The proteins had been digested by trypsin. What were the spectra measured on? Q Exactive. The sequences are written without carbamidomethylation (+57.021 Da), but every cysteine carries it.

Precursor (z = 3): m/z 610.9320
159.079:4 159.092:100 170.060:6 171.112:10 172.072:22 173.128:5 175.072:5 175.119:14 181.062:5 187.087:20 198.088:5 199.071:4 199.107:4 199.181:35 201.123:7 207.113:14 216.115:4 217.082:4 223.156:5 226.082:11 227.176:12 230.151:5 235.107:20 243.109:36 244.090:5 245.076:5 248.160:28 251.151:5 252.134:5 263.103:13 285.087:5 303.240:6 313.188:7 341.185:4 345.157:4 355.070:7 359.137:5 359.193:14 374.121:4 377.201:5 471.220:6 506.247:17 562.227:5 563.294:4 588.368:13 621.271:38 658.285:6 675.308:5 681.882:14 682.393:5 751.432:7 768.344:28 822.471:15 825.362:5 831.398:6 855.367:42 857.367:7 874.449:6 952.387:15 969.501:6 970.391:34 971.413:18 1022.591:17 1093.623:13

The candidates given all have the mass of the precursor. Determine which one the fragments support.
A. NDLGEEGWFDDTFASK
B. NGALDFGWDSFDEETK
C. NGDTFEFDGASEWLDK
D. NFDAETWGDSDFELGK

Choice B (NGALDFGWDSFDEETK).

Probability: 99%
Assignments: W immonium 159.092; b2 172.072; int(SF-CO) 207.113; int(DE-CO) 217.082; b3-NH3 226.082; y2-H2O 230.151; int(SF) 235.107; b3 243.109; int(DE) 245.076; y2 248.160; int(DF) 263.103; int(GWD) 359.137; y3-H2O 359.193; int(DEE) 374.121; y3 377.201; b5 471.220; y4 506.247; y5 621.271; b7-NH3 658.285; b7 675.308; y6 768.344; y7 855.367; y8-H2O 952.387; y8 970.391